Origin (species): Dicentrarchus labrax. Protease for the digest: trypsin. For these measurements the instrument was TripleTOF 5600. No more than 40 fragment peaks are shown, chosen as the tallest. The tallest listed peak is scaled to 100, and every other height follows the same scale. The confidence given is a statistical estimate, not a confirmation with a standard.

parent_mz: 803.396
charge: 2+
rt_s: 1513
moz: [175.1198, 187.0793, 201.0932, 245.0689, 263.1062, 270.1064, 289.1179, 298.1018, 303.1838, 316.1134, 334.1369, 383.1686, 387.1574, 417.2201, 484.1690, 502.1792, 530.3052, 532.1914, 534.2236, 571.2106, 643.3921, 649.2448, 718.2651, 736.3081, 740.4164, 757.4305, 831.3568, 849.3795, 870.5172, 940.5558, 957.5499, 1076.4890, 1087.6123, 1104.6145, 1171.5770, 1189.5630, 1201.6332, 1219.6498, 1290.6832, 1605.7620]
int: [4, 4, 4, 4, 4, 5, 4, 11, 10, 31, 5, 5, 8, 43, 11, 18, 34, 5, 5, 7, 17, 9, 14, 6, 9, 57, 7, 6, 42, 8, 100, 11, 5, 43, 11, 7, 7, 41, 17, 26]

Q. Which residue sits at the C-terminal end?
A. R = arginine.

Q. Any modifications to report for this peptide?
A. No modification to report.

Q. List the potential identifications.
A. ADEADFSINLINQR (confidence 0.99)

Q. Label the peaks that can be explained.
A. [(175.1198, "y1"), (417.2201, "y3"), (530.3052, "y4"), (643.3921, "y5"), (757.4305, "y6"), (870.5172, "y7"), (957.5499, "y8"), (1104.6145, "y9"), (1219.6498, "y10"), (1290.6832, "y11"), (316.1134, "b3"), (387.1574, "b4"), (502.1792, "b5"), (649.2448, "b6"), (1076.4890, "b10"), (1189.5630, "b11"), (740.4164, "y6-NH3"), (1201.6332, "y10-H2O"), (298.1018, "b3-H2O"), (484.1690, "b5-H2O"), (718.2651, "b7-H2O"), (831.3568, "b8-H2O"), (1171.5770, "b11-H2O")]

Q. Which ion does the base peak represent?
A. m/z 957.5499 is y8: the last 8 residues (SINLINQR), charge 1+.

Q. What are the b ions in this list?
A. b3, b4, b5, b6, b10 and b11.